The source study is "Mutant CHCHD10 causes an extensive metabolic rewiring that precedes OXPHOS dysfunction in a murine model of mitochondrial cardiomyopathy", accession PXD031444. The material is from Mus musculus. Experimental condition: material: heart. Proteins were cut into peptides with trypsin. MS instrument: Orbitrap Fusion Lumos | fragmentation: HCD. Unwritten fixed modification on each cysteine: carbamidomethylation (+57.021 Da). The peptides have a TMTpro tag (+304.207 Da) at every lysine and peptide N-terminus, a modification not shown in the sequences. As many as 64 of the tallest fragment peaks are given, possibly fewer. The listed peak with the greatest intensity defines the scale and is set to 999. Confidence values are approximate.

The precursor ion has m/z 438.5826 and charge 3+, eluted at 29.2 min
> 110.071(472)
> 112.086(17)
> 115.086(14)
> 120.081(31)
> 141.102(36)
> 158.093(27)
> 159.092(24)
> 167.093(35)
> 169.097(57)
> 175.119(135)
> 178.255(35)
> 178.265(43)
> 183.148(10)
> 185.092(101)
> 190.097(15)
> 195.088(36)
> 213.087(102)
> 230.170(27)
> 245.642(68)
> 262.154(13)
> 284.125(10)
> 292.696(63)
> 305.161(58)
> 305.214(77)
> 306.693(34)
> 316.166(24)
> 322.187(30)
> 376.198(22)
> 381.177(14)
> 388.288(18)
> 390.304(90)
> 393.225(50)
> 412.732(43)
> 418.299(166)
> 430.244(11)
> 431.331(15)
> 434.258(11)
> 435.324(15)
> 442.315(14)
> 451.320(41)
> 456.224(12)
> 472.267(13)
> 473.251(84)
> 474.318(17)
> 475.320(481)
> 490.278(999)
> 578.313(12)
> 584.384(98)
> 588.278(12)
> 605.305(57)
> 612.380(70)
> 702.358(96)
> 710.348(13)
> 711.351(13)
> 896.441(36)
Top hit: IGHPDPAFR, 99%
Modifications: only the fixed ones | Chemical formula: C54[13C]7H93N15[15N]2O15 | Calculated mass: 1312.7213 Da | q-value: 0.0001 | From protein: Mitochondrial intermediate peptidase (Mipep, A6H611) | Location: 125-133 | Protein's organism: Mus musculus | Residues the ladder does not order: none
Interpreted peaks:
- 490.28: y4
- 475.32: b2
- 110.07: imm(H)
- 418.30: b1
- 175.12: y1
- 213.09: PD internal
- 185.09: PD-CO internal
- 584.38: a3
- 702.36: y6
- 390.30: a1
- 473.25: y4-NH3
- 305.21: whole tag
- 612.38: b3
- 245.64: y4++
- 305.16: y2-NH3
- 605.31: y5
- 169.10: PA internal
- 393.23: y3
- 412.73: b5++
- 141.10: PA-CO internal
- 896.44: y8
- 195.09: GH internal
- 167.09: GH-CO internal
- 306.69: b3++
- 120.08: imm(F)
- 322.19: y2
- 158.09: y1-NH3
- 316.17: PAF internal
- 376.20: y3-NH3
- 112.09: imm(R-NH3)
- 381.18: PDPA internal
- 472.27: y4-H2O
- 588.28: y5-NH3
- 284.13: DPA internal